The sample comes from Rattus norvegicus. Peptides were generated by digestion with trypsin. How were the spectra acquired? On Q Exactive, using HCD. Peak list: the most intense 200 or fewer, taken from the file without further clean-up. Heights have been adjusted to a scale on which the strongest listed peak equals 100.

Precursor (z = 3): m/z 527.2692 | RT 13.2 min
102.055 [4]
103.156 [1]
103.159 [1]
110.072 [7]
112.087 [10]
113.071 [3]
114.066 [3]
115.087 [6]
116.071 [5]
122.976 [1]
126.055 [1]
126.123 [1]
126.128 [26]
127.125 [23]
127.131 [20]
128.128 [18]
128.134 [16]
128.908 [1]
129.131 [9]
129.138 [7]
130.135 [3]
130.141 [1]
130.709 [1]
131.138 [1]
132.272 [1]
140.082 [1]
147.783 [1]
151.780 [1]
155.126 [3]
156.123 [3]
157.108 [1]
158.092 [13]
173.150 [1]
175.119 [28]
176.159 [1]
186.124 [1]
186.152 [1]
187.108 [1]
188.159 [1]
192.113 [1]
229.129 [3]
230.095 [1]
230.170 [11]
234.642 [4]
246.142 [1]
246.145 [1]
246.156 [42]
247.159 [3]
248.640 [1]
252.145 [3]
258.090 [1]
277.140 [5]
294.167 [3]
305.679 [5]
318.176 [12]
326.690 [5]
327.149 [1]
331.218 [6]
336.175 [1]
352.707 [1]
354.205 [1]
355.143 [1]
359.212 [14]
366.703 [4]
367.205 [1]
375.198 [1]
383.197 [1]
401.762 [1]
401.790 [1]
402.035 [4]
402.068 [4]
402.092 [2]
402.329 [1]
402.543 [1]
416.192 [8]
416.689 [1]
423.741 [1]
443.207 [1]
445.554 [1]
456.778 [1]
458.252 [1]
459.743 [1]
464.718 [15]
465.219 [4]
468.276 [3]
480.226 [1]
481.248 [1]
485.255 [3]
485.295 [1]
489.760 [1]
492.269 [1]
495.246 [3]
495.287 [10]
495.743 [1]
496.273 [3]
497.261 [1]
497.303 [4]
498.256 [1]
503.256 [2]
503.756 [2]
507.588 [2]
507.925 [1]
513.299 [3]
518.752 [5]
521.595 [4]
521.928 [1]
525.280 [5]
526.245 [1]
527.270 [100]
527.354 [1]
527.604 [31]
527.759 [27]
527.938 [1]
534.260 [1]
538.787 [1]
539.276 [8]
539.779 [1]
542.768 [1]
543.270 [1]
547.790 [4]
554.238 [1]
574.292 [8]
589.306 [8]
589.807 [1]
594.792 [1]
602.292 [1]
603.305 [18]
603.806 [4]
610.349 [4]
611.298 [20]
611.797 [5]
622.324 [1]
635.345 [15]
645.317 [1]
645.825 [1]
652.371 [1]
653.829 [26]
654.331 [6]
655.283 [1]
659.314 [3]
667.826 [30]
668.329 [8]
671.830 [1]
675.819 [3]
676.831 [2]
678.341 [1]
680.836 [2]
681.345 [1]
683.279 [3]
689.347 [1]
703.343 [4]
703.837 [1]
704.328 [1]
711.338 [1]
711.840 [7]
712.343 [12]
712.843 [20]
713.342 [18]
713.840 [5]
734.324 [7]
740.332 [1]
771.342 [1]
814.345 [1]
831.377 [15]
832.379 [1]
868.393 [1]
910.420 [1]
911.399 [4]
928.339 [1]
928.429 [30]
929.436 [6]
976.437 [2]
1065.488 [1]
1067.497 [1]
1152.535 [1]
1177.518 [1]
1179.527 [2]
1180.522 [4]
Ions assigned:
y(1) +R: 175.119
y(2) +A: 246.156
y(3) +E: 375.198
y(4) +Q: 503.256
y(5) +A: 574.292
y(6) +C[+57.0215]: 734.324
y(7) +P: 831.377
y(7) 2+: 416.192
y(8) +P: 928.429
y(8) 2+: 464.718
y(9) 2+ +R: 542.768
y(10) 2+ +H: 611.298
b(1) +[+229.1629]-E: 359.212
b(2) +H: 496.273
b(2) 2+: 248.640
b(3) +R: 652.371
b(3) 2+: 326.690
b(5) 2+ +PP: 423.741
b(7) 2+ +C[+57.0215]A: 539.276
b(8) 2+ +Q: 603.305
b(9) 2+ +E: 667.826
b(10) 2+ +A: 703.343
y(1)-H2O: 157.108
y(1)-NH3: 158.092
y(2)-NH3: 229.129
y(7)-NH3: 814.345
y(8)-H2O: 910.420
y(8)-NH3: 911.399
y(9)-NH3: 1067.497
y(9)-NH3 2+: 534.260
y(10)-H2O 2+: 602.292
b(3)-NH3: 635.345
b(3)-NH3 2+: 318.176
b(4)-NH3 2+: 366.703
b(6)-NH3 2+: 495.246
b(8)-NH3 2+: 594.792
b(9)-NH3 2+: 659.314
a(1): 331.218
a(2): 468.276
precursor-NH3 3+: 521.595
precursor 3+: 527.270
internal-PC[+57.0215]-CO: 230.095
internal-PC[+57.0215]: 258.090
internal-HR: 294.167
internal-PPC[+57.0215]: 355.143
internal-PPC[+57.0215]AQ: 554.238
internal-PPC[+57.0215]AQE: 683.279
imm(E): 102.055
imm(H): 110.072
imm(R-NH3): 112.087
intact tag: 230.170
reporter ion: 126.123
reporter ion: 126.128
reporter ion: 127.125
reporter ion: 127.131
reporter ion: 128.128
reporter ion: 128.134
reporter ion: 129.131
reporter ion: 129.138
reporter ion: 130.135
reporter ion: 130.141
reporter ion: 131.138
y(2) 13C: 247.159
b(4)-NH3 2+ 13C: 367.205
y(8) 2+ 13C: 465.219
precursor-NH3 3+ 13C: 521.928
precursor 3+ 13C: 527.604
precursor 3+ 13C2: 527.938
b(7) 2+ 13C: 539.779
y(9) 2+ 13C: 543.270
b(8) 2+ 13C: 603.806
y(10) 2+ 13C: 611.797
b(9) 2+ 13C: 668.329
y(7) 13C: 832.379
y(8) 13C: 929.436
Leading candidate: [+229.1629]-EHRPPC[+57.0215]AQEAR
Conf.: 0.99
Mods: a TMT 6/10/11-plex tag on the N-terminus and carbamidomethylation on C6
Elemental formula: C62[13C]4H107N22[15N]O20S
Mass error: -1.9 ppm
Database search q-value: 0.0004
Species: Rattus norvegicus
Observed mass: 1578.786 Da